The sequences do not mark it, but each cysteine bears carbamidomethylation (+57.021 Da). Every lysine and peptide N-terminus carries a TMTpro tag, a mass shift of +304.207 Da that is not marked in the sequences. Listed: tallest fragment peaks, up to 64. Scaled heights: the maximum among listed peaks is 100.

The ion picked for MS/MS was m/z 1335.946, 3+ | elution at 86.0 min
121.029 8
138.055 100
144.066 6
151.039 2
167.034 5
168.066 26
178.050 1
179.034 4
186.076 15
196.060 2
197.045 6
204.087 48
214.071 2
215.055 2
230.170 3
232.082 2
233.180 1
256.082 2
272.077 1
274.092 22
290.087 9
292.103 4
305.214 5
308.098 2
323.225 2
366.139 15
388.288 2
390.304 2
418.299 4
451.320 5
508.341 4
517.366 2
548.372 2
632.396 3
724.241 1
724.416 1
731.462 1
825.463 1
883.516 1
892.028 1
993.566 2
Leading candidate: IVDVN[+2220.7674]LTSEGK picked at isotope +2
Confidence: 90%
Other candidates: none in contention
Modifications: an N-glycan of composition HexNAc4Hex5NeuAc1NeuGc1 on N5
Share of listed intensity explained: 85%
Protein match: Transmembrane 9 superfamily member 3 (Tm9sf3, Q9ET30)
Position in protein: 168-178
Measured neutral mass: 4004.816 Da (M+2 peak)
Assignments: 451.320 -> y1; 508.341 -> y2; 724.416 -> y4; 825.463 -> y5; 418.299 -> b1; 517.366 -> b2; 632.396 -> b3; 731.462 -> b4; 390.304 -> a1; 138.055 -> oxonium HexNAc fragment; 144.066 -> oxonium HexNAc fragment; 168.066 -> oxonium HexNAc-2H2O; 186.076 -> oxonium HexNAc-H2O; 204.087 -> oxonium HexNAc; 274.092 -> oxonium NeuAc-H2O; 290.087 -> oxonium NeuGc-H2O; 292.103 -> oxonium NeuAc; 308.098 -> oxonium NeuGc; 366.139 -> oxonium HexHexNAc; 892.028 -> Y0^2; 993.566 -> Y1^2; 305.214 -> cleaved tag

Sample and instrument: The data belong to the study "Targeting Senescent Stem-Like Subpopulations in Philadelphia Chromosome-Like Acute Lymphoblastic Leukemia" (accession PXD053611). Sample organism: Mus musculus. Sample details: run type: fraction series; material: leukemia cells from xenograft; health: CRLF2-rearranged Ph-like B-cell acute lymphoblastic leukemia; treatment: ruxolitinib in vivo; extract: TiO2 phosphopeptide enrichment; mixed channels: ruxolitinib 0, 3, 7, 28, 56 days in two xenograft models; fraction: 19. Protein cleavage by trypsin. Note that the data were acquired on Q Exactive HF with HCD fragmentation.